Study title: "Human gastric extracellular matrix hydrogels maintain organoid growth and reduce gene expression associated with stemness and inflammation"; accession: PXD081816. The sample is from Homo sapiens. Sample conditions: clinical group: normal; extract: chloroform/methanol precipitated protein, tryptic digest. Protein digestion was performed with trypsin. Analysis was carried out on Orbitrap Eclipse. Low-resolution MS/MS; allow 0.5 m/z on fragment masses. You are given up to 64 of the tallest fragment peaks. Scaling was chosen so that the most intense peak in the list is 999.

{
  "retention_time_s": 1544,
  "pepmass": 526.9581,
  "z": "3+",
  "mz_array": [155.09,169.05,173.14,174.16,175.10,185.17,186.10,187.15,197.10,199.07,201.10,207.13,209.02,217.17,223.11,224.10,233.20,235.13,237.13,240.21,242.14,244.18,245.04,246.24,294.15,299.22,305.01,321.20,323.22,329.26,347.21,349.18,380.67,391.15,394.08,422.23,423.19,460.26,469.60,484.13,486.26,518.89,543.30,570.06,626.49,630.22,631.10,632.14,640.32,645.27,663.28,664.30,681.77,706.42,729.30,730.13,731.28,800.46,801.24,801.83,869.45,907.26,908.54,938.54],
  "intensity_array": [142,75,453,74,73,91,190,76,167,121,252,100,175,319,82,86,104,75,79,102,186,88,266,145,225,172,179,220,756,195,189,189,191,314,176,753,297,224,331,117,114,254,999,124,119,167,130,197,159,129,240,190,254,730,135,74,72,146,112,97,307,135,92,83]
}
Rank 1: AEQITVHAVGIGAANK [high, 99%]
PTMs: none
Elemental formula: C68H115N21O22
Mass error: -0.1 ppm
Bond coverage: 8 of 15
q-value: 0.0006
Protein match: Collagen alpha-5(VI) chain (COL6A5, A8TX70)
Location: 568-583
Taxon: Homo sapiens
Measured neutral mass: 1577.852 Da
Order taken from the database: A1-E2, I4-T5, G10-I11, G12-K16
Assigned peaks:
- a2, 173.14
- b2, 201.10
- y2-NH3, 244.18
- b3, 329.26
- y5, 460.26
- y10++, 469.60
- y11++, 518.89
- b5, 543.30
- y7, 630.22
- y8, 729.30
- y8 M+1, 730.13
- y9, 800.46